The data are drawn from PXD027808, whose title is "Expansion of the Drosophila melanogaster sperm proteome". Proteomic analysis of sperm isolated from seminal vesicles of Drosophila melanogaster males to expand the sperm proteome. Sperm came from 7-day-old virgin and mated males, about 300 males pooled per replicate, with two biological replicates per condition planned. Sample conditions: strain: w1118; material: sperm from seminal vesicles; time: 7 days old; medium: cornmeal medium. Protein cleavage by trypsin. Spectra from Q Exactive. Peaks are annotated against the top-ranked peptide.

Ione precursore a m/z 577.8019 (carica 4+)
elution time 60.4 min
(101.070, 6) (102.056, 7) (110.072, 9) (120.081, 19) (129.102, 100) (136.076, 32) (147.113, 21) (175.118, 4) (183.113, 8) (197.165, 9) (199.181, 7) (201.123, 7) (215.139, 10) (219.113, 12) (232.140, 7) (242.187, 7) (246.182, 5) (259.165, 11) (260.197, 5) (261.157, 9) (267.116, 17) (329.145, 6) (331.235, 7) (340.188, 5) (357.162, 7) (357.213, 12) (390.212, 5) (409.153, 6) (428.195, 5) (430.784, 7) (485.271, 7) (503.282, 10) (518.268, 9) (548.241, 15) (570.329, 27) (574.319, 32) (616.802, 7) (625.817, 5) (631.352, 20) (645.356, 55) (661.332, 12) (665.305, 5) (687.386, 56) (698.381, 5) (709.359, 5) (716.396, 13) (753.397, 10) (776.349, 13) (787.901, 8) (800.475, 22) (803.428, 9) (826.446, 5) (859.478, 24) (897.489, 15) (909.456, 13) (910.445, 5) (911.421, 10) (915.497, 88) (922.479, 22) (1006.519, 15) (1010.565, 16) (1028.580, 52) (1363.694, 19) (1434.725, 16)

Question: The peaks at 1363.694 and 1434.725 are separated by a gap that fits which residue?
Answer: Taking the difference yields 71.031, in agreement with alanine (A), residue mass 71.037.

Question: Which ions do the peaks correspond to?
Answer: 147.11 = y1 | 246.18 = y2 | 503.28 = y4 | 574.32 = y5 | 645.36 = y6 | 716.40 = y7 | 803.43 = y8 | 665.31 = b5 | 625.82 = b10^2+ | 1363.69 = b11 | 1434.73 = b12 | 753.40 = b13^2+ | 129.10 = y1-18 | 357.21 = y3-17 | 485.27 = y4-18 | 698.38 = y7-18 | 616.80 = b10-18^2+ | 709.36 = b12-17^2+ | 787.90 = b14-18^2+ | 329.15 = internal AEQ | 101.07 = imm(Q) | 102.06 = imm(E)

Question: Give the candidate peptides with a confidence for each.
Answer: KM(ox)M(ox)LEINKETLAASAAAEQVK
Confidence: 99%

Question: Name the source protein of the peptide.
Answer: Dynein heavy chain at 62B (Dhc62B, Q7KVA7), residues 2562 to 2582.